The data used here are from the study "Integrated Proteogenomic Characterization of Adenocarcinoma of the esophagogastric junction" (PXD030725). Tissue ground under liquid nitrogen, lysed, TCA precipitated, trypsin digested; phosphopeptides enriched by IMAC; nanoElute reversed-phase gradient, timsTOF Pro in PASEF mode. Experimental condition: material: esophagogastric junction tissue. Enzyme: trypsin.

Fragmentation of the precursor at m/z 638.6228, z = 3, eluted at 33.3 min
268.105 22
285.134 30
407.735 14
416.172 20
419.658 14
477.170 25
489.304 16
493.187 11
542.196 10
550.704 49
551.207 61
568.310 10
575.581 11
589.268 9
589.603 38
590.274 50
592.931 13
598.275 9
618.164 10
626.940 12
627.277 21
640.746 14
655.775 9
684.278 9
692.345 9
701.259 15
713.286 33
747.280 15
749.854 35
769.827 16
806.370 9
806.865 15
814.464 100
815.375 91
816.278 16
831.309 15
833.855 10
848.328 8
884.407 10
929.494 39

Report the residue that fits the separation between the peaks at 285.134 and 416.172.
The interval measures 131.038 and matches methionine (M), residue mass 131.040.

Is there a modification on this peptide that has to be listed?
No.

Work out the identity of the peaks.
[(489.304, "y4"), (814.464, "y7"), (407.735, "y7^2"), (929.494, "y8"), (692.345, "y12^2"), (749.854, "y13^2"), (815.375, "y14^2"), (589.603, "y15^3"), (285.134, "b2"), (416.172, "b3"), (747.280, "b6"), (848.328, "b7"), (493.187, "b8^2"), (550.704, "b9^2"), (655.775, "b11^2"), (713.286, "b12^2"), (769.827, "b13^2"), (833.855, "b14^2"), (806.370, "y14-H2O^2"), (806.865, "y14-NH3^2"), (551.207, "b9^2 isotope")]

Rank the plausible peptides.
* FHMDSETHDPIDLQTK: 99%